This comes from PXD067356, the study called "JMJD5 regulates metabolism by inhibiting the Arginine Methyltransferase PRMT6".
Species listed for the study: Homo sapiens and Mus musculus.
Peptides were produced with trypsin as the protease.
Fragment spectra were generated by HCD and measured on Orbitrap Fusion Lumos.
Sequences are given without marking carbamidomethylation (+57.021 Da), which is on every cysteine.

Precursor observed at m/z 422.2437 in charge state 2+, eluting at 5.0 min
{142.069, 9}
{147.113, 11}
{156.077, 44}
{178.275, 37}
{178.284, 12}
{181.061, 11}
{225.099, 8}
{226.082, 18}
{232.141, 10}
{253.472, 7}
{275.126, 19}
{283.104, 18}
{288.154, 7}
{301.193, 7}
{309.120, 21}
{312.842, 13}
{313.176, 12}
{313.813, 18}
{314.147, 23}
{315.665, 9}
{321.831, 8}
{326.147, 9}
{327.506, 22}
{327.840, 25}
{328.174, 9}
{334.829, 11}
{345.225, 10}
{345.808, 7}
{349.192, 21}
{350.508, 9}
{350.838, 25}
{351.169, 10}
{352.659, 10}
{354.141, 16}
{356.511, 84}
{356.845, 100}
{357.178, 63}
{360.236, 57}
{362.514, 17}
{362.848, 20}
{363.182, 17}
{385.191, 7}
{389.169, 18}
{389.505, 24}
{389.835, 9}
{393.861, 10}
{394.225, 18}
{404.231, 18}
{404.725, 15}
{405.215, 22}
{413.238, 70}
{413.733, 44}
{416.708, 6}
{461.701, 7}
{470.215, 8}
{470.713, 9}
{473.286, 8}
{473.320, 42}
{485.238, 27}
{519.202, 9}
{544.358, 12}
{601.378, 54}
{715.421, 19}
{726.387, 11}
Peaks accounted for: y1 +K (147.113), y3 +GR (360.236), y4 +I (473.320), y5 +A (544.358), y6 +G (601.378), y6++ (301.193), y7 +N (715.421), b7++ (349.192), b2-H2O (225.099), b2-NH3 (226.082), b3-NH3 (283.104), b4-NH3 (354.141), precursor-H2O++ (413.238), precursor-NH3++ (413.733)
Hits:
1. QNGAIGRK (confidence 99%)
Modifications: none
Chemical formula: C34H62N14O11
Theoretical neutral mass: 842.4722 Da
Mass error: +0.7 ppm
Intensity explained: 30%
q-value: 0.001
Order taken from the database: G6-R7